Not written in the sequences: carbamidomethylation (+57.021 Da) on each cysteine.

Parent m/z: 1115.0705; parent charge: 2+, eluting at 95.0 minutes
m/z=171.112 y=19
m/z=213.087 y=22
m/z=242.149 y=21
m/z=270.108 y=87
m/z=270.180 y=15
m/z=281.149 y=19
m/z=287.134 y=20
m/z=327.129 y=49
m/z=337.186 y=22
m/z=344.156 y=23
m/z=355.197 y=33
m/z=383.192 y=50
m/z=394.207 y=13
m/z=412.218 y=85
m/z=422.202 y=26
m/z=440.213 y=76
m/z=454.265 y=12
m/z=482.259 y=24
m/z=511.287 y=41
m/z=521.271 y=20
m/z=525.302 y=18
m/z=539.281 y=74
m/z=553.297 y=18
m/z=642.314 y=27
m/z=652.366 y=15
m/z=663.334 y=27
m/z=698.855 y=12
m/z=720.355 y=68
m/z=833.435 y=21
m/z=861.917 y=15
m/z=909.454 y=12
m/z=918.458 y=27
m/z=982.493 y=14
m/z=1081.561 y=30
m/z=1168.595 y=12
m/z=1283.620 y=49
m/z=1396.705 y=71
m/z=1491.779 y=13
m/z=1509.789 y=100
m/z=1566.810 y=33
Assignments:
- 1509.79: b16+
- 270.11: int. GPD
- 1396.71: b15+
- 720.36: y7+
- 383.19: int. IGPD
- 1283.62: b14+
- 327.13: int. GPDG
- 1566.81: b17+
- 1081.56: b12+
- 642.31: b14++
- 918.46: b20++
- 663.33: y6+
- 482.26: int. PDGLV
- 213.09: int. PD
- 242.15: b3+
- 833.44: y8+
- 287.13: int. GAAS
- 281.15: y2+
- 171.11: b2+
- 270.18: int. GLV
- 982.49: b11+
- 1491.78: b16-H2O+
- 698.86: b15++
- 909.45: b20-H2O++
- 1168.60: b13+
Potential peptides:
1. LGAASGTTVSHVSDIIGPDGLVY (prob. 99%)
Modifications: none
Chemical formula: C98H157N25O34
Error: -2.7 ppm
Cleavages seen: 11 of 22
Source protein: RNA 2'-O-methyltransferase FBLL1 (FBLL1, A6NHQ2)
Organism: Homo sapiens
Measured neutral mass: 2228.126 Da
Residues the ladder does not order: L1-G2, A4-H11, P18-G20, V22-Y23

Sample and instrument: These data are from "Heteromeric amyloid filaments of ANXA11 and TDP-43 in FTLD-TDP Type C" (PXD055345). Species of origin: Homo sapiens. Proteins were cut into peptides with chymotrypsin. MS instrument: Q Exactive Plus | fragmentation: HCD.